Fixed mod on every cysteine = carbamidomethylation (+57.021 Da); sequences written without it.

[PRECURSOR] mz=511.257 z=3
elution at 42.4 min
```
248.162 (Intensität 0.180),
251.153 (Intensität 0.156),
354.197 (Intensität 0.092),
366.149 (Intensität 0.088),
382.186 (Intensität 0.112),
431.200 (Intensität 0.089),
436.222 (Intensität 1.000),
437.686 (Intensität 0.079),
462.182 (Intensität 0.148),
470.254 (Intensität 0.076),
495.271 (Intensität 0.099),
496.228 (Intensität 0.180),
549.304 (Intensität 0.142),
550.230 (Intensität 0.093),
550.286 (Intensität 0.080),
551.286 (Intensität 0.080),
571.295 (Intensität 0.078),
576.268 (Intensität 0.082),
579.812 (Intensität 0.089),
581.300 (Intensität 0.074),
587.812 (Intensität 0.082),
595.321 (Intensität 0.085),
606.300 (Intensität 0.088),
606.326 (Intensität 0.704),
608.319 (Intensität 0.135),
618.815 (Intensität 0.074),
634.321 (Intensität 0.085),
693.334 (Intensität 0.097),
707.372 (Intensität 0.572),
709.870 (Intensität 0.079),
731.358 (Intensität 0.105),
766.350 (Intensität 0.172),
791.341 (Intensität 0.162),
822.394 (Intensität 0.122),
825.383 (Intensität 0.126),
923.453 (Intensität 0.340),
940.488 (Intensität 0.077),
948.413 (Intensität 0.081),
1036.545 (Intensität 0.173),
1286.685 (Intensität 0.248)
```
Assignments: 436.222 [y4]; 606.326 [y6]; 707.372 [y7]; 923.453 [y9]; 1286.685 [y12]; 248.162 [y2]; 496.228 [b4]; 1036.545 [y10]; 549.304 [y5]; 825.383 [b7]; 822.394 [y8]; 495.271 [internal MLHI]; 693.334 [b13²⁺]; 354.197 [y7²⁺]
Best candidate: NMLHITDTGIGMTK
Confidence: 99%
PTMs: none
Molecular formula: C64H110N18O21S2
Calculated mass: 1530.7534 Da
Explained intensity: 62%
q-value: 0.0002
Residues the ladder does not order: N1-M2, L3-H4, G11-M12

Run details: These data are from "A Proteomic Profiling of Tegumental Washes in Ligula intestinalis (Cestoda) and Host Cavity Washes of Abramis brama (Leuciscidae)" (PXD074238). The study characterises the host–parasite interface between Ligula intestinalis plerocercoids and their fish host, the common bream. Proteomes of tegumental washes from the parasite surface and of body cavity washes from infected and uninfected bream were compared, with each sample run in duplicate. Recorded for this sample: extract: PBS wash with protease inhibitors. Protease used: trypsin. The mass spectrometer used for acquisition was timsTOF Pro.